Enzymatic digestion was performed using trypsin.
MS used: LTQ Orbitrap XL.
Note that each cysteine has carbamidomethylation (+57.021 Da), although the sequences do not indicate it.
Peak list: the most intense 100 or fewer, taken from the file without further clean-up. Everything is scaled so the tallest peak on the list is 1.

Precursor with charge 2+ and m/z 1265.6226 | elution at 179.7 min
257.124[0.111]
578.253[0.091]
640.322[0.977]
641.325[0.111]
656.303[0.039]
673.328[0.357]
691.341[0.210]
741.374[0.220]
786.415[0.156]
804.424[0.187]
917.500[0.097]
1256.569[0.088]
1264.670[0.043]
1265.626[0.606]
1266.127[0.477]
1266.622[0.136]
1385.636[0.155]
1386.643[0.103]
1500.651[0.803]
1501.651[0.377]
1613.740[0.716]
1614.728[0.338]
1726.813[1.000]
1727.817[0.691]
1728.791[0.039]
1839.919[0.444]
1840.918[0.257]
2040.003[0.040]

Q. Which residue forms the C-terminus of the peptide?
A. K = lysine.

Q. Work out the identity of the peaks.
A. int(QQ) = 257.124, b5 = 578.253, y5 = 640.322, y5 isotope = 641.325, b6-H2O = 673.328, b6 = 691.341, y6 = 741.374, b7-H2O = 786.415, b7 = 804.424, b8 = 917.500, y10 = 1256.569, p++ = 1265.626, p++ isotope = 1266.127, p++ 2nd isotope = 1266.622, y11 = 1385.636, y11 isotope = 1386.643, y12 = 1500.651, y12 isotope = 1501.651, y13 = 1613.740, y14 = 1726.813, y14 isotope = 1727.817, y15 = 1839.919, y15 isotope = 1840.918, y17 = 2040.003

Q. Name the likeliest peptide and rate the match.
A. SFQQSLILIDECQNLTPHQMK
Posterior probability: 99%
Other contenders: -

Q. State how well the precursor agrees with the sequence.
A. m/z calculated: 1265.6251. Resulting error: -1.9 ppm.

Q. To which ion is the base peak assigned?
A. At m/z 1726.813: y14, corresponding to the last 14 residues (LIDECQNLTPHQMK), charge 1+.

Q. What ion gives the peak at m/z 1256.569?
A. That's y10 at m/z 1256.569, in other words the last 10 residues (CQNLTPHQMK), charge 1+.